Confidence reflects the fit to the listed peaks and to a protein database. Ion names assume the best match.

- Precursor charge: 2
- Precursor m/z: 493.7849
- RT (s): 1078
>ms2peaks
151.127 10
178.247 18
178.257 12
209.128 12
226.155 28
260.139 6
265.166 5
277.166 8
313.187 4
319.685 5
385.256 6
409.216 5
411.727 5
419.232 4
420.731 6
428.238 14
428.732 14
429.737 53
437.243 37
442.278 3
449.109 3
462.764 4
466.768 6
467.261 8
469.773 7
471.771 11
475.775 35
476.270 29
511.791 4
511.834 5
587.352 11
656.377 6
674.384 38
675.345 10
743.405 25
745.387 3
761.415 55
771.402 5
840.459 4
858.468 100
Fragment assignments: 209.128 [b_2-17], 226.155 [b_2], 313.187 [b_3], 385.256 [y_3], 419.232 [b_8-18(2+)], 420.731 [y_8-18(2+)], 428.238 [b_8(2+)], 429.737 [y_8(2+)], 587.352 [y_5], 656.377 [y_6-18], 674.384 [y_6], 743.405 [y_7-18], 761.415 [y_7], 840.459 [y_8-18], 858.468 [y_8]
Putative peptide: KPSSTTPRL
Match probability: 0.99
PTMs: none
Molecular formula: C42H75N13O14
Matched intensity: 59%
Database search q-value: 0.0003
Precursor neutral mass: 985.555 Da
Order not fixed by the main ion series: P7-R8

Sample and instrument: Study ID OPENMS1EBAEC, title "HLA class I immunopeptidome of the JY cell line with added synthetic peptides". The sample material stems from Homo sapiens. Sample details: strain: JY cell line. Note that the peptides were measured with no protease digestion. The peptide ions were fragmented by CID.